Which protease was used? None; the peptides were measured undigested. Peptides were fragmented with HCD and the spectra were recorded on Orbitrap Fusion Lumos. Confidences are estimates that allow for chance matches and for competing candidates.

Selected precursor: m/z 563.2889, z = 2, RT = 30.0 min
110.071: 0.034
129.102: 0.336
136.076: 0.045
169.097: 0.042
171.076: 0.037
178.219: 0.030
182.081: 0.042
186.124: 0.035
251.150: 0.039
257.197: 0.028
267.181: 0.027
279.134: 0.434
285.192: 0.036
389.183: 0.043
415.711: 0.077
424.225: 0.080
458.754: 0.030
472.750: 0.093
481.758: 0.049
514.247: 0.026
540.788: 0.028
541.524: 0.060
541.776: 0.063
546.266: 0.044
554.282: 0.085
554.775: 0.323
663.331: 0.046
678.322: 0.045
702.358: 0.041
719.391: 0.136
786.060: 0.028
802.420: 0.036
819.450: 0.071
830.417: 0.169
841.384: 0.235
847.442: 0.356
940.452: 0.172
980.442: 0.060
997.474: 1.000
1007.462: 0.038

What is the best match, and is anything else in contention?
KGVYRDQPY (near certain)

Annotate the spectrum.
997.474: y8, 279.134: y2, 847.442: b7, 554.775: p-NH3²⁺, 841.384: y6, 940.452: y7, 830.417: b7-NH3, 472.750: b8²⁺, 554.282: p-H2O²⁺, 424.225: b7²⁺, 415.711: b7-NH3²⁺, 819.450: a7, 980.442: y8-NH3, 136.076: imm. Y, 678.322: y5, 389.183: y3-H2O, 169.097: b2-NH3, 182.081: y1, 702.358: b6-NH3, 285.192: b3, 186.124: b2, 257.197: a3, 267.181: b3-H2O